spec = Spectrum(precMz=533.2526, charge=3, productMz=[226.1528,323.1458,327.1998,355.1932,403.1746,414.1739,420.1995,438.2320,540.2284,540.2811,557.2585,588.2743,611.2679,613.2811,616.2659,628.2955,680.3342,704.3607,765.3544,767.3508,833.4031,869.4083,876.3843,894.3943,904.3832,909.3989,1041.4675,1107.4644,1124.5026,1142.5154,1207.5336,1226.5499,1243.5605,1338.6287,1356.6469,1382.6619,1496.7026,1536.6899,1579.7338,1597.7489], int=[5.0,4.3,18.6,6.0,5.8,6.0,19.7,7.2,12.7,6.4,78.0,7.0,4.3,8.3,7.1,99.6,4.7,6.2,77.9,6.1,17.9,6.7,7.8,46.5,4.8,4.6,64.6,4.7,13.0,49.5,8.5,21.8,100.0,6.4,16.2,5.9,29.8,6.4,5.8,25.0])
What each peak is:
- 420.20: y3
- 557.26: y4
- 628.30: y5
- 765.35: y6
- 894.39: y7
- 1041.47: y8
- 1142.52: y9
- 613.28: y10++
- 1338.63: y11
- 1496.70: y13
- 704.36: b7
- 833.40: b8
- 403.17: y3-NH3
- 540.23: y4-NH3
- 611.27: y5-NH3
- 876.38: y7-H2O
- 1124.50: y9-H2O
- 1207.53: y10-H2O
- 355.19: b4-H2O
- 438.23: b5-H2O
- 1597.75: parent
- 323.15: internal AHN
- 414.17: internal FEH
Rank 1: TGTIT[-18.0106]TFEHAHNMR, 30%; else T[-18.0106]GTITTFEHAHNMR, 25%; else TGT[-18.0106]ITTFEHAHNMR, 25%; else TGTITT[-18.0106]FEHAHNMR, 10%
Protein: Elongation factor 2 (Eef2, P58252); Protein positions: 482-495; Neutral mass: 1596.736 Da

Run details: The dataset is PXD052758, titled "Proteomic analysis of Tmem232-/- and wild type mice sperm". Source organism: Mus musculus. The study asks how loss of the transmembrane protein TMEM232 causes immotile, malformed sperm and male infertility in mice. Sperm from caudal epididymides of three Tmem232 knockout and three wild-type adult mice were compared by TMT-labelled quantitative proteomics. Experimental condition: material: sperm from caudal epididymis; time: 8 weeks old; multiplexed genotypes: Tmem232 knockout and wild type. The peptides result from digestion with trypsin. The measurements were made on timsTOF Pro. Fragment m/z values are singly charged equivalents where a charge could be assigned, and as recorded otherwise.